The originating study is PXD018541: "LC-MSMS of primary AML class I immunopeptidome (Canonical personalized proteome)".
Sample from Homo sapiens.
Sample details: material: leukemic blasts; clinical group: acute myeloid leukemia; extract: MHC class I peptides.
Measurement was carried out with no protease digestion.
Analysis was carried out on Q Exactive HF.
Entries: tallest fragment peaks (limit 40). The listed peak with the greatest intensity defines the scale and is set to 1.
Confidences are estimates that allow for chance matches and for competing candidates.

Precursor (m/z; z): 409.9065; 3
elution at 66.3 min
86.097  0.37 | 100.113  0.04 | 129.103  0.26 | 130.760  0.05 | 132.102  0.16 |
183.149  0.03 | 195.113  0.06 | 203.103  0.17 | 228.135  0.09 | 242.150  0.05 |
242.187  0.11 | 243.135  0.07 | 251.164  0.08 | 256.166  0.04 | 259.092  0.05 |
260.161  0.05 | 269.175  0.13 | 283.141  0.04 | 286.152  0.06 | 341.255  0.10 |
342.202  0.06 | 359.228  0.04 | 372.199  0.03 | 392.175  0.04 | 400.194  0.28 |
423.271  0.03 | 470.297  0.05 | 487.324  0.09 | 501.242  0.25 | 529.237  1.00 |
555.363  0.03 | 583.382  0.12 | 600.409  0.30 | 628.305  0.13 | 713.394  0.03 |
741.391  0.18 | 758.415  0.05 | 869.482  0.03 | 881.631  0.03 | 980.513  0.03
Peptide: RENEVLKVQL (0.99)
Molecular formula: C53H94N16O17; Intensity explained: 76%; Cleavages seen: 8 of 9; Protein match: Sorting nexin-29 (SNX29, Q8TEQ0); Residues: 532-541; Measured neutral mass: 1226.698 Da; Order not shown by the fragments: R1-E2
Fragment assignments:
132.102	y(1)+
260.161	y(2)+
359.228	y(3)+
487.324	y(4)+
600.409	y(5)+
286.152	b(2)+
400.194	b(3)+
529.237	b(4)+
628.305	b(5)+
741.391	b(6)+
869.482	b(7)+
242.150	y(2)-H2O+
243.135	y(2)-NH3+
342.202	y(3)-NH3+
470.297	y(4)-NH3+
583.382	y(5)-NH3+
372.199	a(3)+
501.242	a(4)+
713.394	a(6)+
228.135	int VQ
242.187	int LK
341.255	int VLK
86.097	immonium L/I